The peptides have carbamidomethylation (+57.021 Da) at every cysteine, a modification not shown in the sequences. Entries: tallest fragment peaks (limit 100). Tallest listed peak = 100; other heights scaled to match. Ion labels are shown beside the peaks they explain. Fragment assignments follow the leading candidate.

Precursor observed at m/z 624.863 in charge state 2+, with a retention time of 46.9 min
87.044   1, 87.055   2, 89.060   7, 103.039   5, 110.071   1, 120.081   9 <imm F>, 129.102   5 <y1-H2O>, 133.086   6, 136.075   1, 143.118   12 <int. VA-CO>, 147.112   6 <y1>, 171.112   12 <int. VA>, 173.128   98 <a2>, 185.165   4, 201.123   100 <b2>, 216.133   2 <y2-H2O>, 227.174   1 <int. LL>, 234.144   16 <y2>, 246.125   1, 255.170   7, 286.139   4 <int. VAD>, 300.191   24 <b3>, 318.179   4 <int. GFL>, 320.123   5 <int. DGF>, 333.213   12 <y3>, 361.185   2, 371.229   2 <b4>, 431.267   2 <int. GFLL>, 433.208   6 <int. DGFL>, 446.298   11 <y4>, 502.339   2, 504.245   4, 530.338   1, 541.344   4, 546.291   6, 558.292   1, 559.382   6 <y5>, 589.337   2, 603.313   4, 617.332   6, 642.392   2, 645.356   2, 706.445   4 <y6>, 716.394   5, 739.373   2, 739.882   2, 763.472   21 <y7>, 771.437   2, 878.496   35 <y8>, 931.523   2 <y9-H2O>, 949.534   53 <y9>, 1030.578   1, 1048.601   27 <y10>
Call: SLVADGFLLVSK
How sure: firm
Other candidates: none
PTMs: none | Elemental formula: C58H97N13O17 | Calculated mass: 1247.7125 Da | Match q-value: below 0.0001 | From protein: Staphylococcal nuclease domain-containing protein 1 (NEZAVI_LOCUS5186, A0A9P0EE14) | Order taken from the database: S1-L2

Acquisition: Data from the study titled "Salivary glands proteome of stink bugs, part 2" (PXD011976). The sample under study is from Nezara viridula. Salivary glands from four mature females dissected, crushed and sonicated in extraction buffer; reduced, alkylated, cleaned up with a 2D Clean-Up Kit, digested in solution with trypsin; LC-MS/MS on Q Exactive Plus, positive ion mode. Recorded for this sample: material: salivary glands; sex and stage: mature female; extract: soluble protein extract, trypsin digest. enzyme=trypsin. Note that the instrument was Q Exactive Plus.